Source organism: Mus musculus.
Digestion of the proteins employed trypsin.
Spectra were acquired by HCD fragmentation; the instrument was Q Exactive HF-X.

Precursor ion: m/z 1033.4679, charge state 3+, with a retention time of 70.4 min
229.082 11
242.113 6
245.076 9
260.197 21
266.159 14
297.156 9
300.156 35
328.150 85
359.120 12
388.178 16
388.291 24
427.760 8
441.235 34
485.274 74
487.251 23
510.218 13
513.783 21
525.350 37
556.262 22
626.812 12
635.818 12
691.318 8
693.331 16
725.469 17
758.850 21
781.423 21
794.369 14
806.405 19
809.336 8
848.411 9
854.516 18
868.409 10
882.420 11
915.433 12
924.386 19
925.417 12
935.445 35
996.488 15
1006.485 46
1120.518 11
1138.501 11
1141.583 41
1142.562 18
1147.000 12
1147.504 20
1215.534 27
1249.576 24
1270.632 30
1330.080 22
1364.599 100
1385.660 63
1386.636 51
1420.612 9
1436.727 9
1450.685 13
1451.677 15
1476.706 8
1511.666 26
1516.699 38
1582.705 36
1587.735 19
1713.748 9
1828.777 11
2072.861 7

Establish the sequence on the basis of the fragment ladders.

The precursor m/z of 1033.4679 at charge 3+ translates to a neutral mass of 3097.382 Da.

y-ion ladder, read starting at the C-terminus, from H2O plus a proton (19.018):
y2 260.197: +241.179 = a gap (could be K + L/I, in either order)
y3 388.291: +128.094 = K
y4 525.350: +137.059 = H
y6 725.469: +200.119 = a gap (could be L/I + S, or T + V, in either order)
y7 854.516: +129.047 = E
y ion 1141.583: +287.067 = an unassigned stretch
y ion 1270.632: +129.049 = E
y ion 1385.660: +115.028 = D
y ion 1516.699: +131.039 = M
y ion 1587.735: +71.036 = A
Step from the final y ion to the whole peptide (MH+): 1510.65 = an unassigned stretch

b series from the N-terminal end, starting value H+ (1.007):
b2 229.082: +228.075 = a gap (could be M + P, or N + N, in either order)
b3 328.150: +99.068 = V
b4 441.235: +113.085 = L/I
b5 556.262: +115.027 = D
b7 806.405: +250.143 = a gap (could be H + L/I, in either order)
b8 935.445: +129.040 = E
b9 1006.485: +71.040 = A
b ion 1120.518: +114.033 = a gap consistent with N, or G + G
b ion 1249.576: +129.058 = E
b ion 1364.599: +115.023 = D
b ion 1511.666: +147.067 = F
b ion 1582.705: +71.039 = A
b ion 1713.748: +131.043 = M
b ion 1828.777: +115.029 = D
b ion 2072.861: +244.084 = a gap (could be D + E, or M(+15.99) + P, in either order)

Given the precursor mass, the b ion at 2072.861 and the y ion at 1141.583 break bonds that are 115.05 apart: D
Given the precursor mass, the b ion at 2072.861 and the y ion at 854.516 break bonds that are 172.02 apart: an unassigned stretch

From these steps alone: {228.075}VLD{250.143}EA{114.033}EDFAMDED{172.02}E{200.119}HK{241.179}. I and L are not distinguished.

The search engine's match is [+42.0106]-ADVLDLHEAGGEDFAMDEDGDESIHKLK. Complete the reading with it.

228.075 Da is [+42.0106]-AD, whose residues add up to 228.075.
250.143 Da is LH, whose residues add up to 250.143.
114.033 Da is GG, whose residues add up to 114.043.
172.02 Da is GD, whose residues add up to 172.048.
200.119 Da is SI, whose residues add up to 200.116.
241.179 Da is LK, whose residues add up to 241.179.
Calculated mass 3097.382 Da; observed 3097.382 Da.

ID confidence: 99%
Peak labels: 260.197: y2, 388.291: y3, 525.350: y4, 725.469: y6, 854.516: y7, 427.760: y7^2, 485.274: y8^2, 513.783: y9^2, 1141.583: y10, 1270.632: y11, 635.818: y11^2, 1385.660: y12, 693.331: y12^2, 1516.699: y13, 758.850: y13^2, 1587.735: y14, 794.369: y14^2, 925.417: y16^2, 1147.000: y21^2, 1215.534: y22^2, 229.082: b2, 328.150: b3, 441.235: b4, 556.262: b5, 806.405: b7, 935.445: b8, 1006.485: b9, 1120.518: b11, 1249.576: b12, 1364.599: b13, 1511.666: b14, 1582.705: b15, 1713.748: b16, 1828.777: b17, 2072.861: b19, 626.812: y11-18^2, 1138.501: y21-17^2, 300.156: a3, 245.076: int ED, 359.120: int GGED, 1147.504: y21^2 13C